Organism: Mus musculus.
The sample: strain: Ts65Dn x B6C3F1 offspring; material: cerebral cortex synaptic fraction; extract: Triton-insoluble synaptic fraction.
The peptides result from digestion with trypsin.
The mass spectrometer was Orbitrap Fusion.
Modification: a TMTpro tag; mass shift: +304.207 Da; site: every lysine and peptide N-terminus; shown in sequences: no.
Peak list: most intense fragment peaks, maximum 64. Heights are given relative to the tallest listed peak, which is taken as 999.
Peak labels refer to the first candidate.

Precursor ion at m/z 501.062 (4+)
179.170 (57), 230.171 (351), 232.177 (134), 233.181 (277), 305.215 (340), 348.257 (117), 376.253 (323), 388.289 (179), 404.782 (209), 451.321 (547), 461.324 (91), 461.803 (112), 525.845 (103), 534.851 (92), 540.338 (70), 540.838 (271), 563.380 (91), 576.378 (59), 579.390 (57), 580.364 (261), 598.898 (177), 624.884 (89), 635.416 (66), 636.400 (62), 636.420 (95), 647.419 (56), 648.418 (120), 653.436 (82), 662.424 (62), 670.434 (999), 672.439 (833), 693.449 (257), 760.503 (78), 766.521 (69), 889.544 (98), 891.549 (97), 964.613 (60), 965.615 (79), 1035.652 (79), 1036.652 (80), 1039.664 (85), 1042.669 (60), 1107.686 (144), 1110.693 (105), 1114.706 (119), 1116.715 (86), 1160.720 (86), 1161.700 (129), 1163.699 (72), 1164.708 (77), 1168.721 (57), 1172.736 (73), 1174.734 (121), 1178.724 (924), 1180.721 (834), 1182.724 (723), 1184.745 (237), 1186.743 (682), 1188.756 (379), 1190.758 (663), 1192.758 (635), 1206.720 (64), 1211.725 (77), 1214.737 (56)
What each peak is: y1 +K 451.321, y3 +GQ 636.400, b1 +A 376.253, b2 2+ +K 404.782, b3 2+ +N 461.803, b5 2+ +TG 540.838, b7-H2O 2+ 624.884, a1 348.257, cleaved tag 305.215
Suggested sequence: AKNTGVSVGQK
Chance of being right: 0.90
Taxon: Mus musculus